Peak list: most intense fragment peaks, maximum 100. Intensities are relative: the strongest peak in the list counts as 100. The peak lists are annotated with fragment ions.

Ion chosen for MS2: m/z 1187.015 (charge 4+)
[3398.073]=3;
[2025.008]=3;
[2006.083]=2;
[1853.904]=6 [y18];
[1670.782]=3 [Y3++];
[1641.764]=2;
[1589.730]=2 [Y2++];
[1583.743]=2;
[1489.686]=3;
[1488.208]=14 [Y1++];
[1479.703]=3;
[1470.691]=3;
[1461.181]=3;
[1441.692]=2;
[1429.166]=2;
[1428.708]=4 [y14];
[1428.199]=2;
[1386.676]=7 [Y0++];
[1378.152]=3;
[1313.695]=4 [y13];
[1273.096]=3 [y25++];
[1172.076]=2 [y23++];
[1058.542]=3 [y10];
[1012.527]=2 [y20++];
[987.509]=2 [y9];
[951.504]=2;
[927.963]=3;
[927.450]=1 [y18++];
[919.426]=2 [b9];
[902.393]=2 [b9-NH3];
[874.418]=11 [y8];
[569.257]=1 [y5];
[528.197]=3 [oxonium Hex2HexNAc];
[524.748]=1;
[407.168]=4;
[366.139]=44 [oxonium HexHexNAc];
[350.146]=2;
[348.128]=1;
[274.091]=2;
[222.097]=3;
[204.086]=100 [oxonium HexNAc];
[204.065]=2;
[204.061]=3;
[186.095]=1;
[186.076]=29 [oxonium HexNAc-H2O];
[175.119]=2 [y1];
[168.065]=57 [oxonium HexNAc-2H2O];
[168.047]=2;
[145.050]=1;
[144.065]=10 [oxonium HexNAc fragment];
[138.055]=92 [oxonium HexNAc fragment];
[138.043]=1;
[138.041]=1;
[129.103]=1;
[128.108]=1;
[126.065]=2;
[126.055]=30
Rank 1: NISDGFDGIPDNVDAALALPAHSYSGR, glycosylated (about 1972 Da of glycan, composition uncertain), taking the precursor as the M+1 isotope peak
Chance of being right: 0.90

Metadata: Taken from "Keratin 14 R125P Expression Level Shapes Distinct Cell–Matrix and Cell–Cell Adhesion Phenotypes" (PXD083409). Sample from Homo sapiens. Experimental condition: material: integrin adhesion complexes from keratinocytes; time: 72 h culture; extract: DTBP-crosslinked integrin adhesion complex isolation, in-gel trypsin digestion. enzyme=trypsin. The experiment used Q Exactive HF as its mass spectrometer.